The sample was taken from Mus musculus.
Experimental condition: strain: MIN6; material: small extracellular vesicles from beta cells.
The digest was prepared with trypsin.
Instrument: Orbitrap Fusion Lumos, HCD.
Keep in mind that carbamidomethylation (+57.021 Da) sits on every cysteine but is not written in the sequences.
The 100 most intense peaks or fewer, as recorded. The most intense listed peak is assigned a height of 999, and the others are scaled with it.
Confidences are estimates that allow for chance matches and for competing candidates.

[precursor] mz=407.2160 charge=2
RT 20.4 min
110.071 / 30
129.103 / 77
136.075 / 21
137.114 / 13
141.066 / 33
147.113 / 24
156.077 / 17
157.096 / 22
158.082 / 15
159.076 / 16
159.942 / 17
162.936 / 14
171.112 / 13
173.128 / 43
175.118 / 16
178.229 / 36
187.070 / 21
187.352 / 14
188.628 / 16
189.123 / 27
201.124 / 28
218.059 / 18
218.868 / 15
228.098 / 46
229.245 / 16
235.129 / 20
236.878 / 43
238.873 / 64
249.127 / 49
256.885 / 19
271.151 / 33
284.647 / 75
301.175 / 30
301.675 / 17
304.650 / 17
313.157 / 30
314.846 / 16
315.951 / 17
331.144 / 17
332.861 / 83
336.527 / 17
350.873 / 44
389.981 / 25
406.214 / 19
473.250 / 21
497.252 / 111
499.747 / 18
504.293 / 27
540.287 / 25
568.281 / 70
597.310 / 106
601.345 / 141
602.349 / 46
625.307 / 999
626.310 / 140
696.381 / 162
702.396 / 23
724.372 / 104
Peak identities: 189.12 (y2 +VA), 271.15 (b2 +RN), 497.25 (b4 +PE), 249.13 (b4++), 568.28 (b5 +A), 284.65 (b5++), 625.31 (b6 +G), 313.16 (b6++), 724.37 (b7 +V), 171.11 (y2-H2O), 540.29 (a5), 597.31 (a6), 696.38 (a7), 129.10 (int GV-CO), 157.10 (int GV), 626.31 (b6 13C)
Ranked matches: {"RNPEAGVA": "90%"}
Elemental formula: C33H56N12O12 | Cleavages seen: 5 of 7 | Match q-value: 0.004 | Protein: Neuroendocrine convertase 2 (Pcsk2, P21661) | Residues: 360-367 | Peptide ends: one end was not made by the enzyme